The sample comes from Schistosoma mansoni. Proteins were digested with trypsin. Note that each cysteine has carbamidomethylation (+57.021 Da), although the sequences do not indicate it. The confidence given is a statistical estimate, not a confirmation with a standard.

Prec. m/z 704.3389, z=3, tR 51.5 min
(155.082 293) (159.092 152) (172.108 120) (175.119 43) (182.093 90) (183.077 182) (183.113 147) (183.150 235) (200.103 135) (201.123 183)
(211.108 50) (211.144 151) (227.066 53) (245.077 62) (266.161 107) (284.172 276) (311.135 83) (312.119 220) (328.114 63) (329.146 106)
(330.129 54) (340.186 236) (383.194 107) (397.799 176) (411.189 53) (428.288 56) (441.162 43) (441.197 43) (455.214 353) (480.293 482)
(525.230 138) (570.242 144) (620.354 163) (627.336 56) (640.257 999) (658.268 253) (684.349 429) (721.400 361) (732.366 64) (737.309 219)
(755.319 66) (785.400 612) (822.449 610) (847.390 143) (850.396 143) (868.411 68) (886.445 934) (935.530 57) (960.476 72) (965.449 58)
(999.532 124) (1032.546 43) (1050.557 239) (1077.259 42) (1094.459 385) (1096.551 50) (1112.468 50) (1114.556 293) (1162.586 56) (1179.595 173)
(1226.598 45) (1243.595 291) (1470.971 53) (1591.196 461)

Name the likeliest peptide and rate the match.
QAEVDDPLEDLTTGM[+15.9949]PVHK (confidence 0.99)

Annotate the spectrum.
a2 172.108
b2-H2O 182.093
b2-NH3 183.077
int PL-CO 183.150
b2 200.103
int PL 211.144
int ED-H2O 227.066
int ED 245.077
y2-H2O 266.161
y2 284.172
b3-H2O 311.135
b3-NH3 312.119
int DDP 328.114
b3 329.146
int VDD 330.129
int PLE 340.186
b4-NH3 411.189
int DDPL 441.197
int DPLE 455.214
y4 480.293
b5-H2O 525.230
y6-CH4SO 620.354
b6-H2O 640.257
b6 658.268
y6 684.349
y7-CH4SO 721.400
b7-H2O 737.309
b7 755.319
y7 785.400
y8-CH4SO 822.449
b8-H2O 850.396
b8 868.411
y8 886.445
y9-CH4SO 935.530
y9 999.532
y10-CH4SO 1050.557
b10-H2O 1094.459
y10-H2O 1096.551
b10 1112.468
y10 1114.556
y11-CH4SO 1179.595
y11 1243.595

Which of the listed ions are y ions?
y2, y4, y6, y7, y8, y9, y10 and y11.

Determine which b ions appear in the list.
b2, b3, b6, b7, b8 and b10.

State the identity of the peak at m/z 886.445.
m/z 886.445 corresponds to y8, i.e. the last 8 residues (TTGMPVHK), charge 1+.

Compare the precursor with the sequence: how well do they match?
With a calculated m/z of 704.3369, the error comes to +2.8 ppm.